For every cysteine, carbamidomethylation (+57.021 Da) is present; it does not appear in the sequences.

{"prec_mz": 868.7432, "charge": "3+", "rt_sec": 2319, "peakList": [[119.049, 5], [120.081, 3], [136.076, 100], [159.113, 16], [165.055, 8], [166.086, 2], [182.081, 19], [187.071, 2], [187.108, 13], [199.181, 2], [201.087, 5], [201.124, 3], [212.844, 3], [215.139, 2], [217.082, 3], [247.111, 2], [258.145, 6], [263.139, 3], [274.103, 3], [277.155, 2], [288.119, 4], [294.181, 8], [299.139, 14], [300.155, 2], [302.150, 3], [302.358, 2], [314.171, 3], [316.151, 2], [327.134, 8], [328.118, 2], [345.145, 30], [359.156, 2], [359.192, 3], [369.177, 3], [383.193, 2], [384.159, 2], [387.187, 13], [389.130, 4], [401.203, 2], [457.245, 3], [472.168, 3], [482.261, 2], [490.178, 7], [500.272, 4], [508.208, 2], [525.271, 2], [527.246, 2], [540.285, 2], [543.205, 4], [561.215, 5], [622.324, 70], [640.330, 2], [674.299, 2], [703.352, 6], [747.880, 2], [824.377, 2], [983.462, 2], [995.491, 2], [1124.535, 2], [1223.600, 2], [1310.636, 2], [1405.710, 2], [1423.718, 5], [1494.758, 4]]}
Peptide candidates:
* SVAEISAVNHQSSLATDASDIYYY	90%
Precursor error: +1.9 ppm | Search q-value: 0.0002 | Order not fixed by the main ion series: S1-V2, S6-S12, T16-I21
Explained peaks: 136.076 -> immonium Y; 345.145 -> y2; 182.081 -> y1; 159.113 -> a2; 387.187 -> b4; 187.108 -> b2; 327.134 -> y2-H2O; 258.145 -> b3; 703.352 -> b14-H2O++; 201.087 -> int. AE; 1423.718 -> b14; 1494.758 -> b15; 288.119 -> int. ATD; 500.272 -> b5; 389.130 -> int. DASD; 359.192 -> a4; 369.177 -> b4-H2O; 201.124 -> int. IS; 274.103 -> int. DAS; 217.082 -> int. TD; 314.171 -> int. AEI; 1223.600 -> b12; 359.156 -> int. ATDA; 482.261 -> b5-H2O; 1310.636 -> b13; 508.208 -> y3; 747.880 -> b15++; 316.151 -> int. SDI; 187.071 -> int. DA; 1405.710 -> b14-H2O; 401.203 -> int. AEIS; 983.462 -> b20-H2O++; 277.155 -> int. IY; 300.155 -> int. VAE; 640.330 -> b7-H2O

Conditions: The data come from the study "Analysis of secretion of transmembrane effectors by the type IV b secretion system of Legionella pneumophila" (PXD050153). Derived from Legionella pneumophila. The peptides come from proteins digested with trypsin. MS instrument: Q Exactive | fragmentation: HCD.